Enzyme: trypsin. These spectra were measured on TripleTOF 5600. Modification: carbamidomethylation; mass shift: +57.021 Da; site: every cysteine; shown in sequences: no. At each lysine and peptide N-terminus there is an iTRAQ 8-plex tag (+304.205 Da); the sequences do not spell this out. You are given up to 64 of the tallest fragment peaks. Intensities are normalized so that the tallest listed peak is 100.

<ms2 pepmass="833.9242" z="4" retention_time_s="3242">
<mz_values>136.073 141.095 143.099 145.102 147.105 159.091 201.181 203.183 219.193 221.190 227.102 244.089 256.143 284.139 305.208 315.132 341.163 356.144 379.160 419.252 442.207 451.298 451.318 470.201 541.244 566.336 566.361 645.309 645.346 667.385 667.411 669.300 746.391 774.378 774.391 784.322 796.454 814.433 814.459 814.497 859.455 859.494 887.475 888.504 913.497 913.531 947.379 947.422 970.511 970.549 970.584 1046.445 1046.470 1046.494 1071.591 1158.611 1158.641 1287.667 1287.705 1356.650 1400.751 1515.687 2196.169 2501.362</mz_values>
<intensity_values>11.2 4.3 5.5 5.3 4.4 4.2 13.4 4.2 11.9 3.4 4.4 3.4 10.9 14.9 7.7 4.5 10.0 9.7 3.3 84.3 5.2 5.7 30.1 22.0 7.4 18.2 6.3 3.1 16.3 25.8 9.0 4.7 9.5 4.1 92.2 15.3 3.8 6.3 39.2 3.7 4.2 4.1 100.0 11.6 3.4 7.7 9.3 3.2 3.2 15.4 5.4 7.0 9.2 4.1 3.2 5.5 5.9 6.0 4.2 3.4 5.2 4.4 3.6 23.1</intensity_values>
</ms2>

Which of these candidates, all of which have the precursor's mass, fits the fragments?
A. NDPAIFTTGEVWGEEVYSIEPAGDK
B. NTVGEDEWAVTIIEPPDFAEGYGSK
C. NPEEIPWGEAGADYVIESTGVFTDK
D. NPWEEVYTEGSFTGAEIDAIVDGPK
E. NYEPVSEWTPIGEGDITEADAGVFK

C: NPEEIPWGEAGADYVIESTGVFTDK. Ion types: b and y; matched: 3 for A, 2 for B, 15 for C, 2 for D and 2 for E.

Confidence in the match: 0.99
What each peak is:
ion	m/z
imm(Y)	136.073
imm(W)	159.091
internal-PE	227.102
internal-GAD	244.089
internal-PW-CO	256.143
internal-PW	284.139
internal-PEE	356.144
b1	419.252
y1	451.318
internal-PWGE	470.201
y2	566.336
b3	645.346
y3	667.385
a4	746.391
b4	774.391
y4-H2O	796.454
y4	814.459
b5	887.475
y5	913.531
y6	970.549
y7	1071.591
y8	1158.641
y9	1287.667
b9	1356.650
y10	1400.751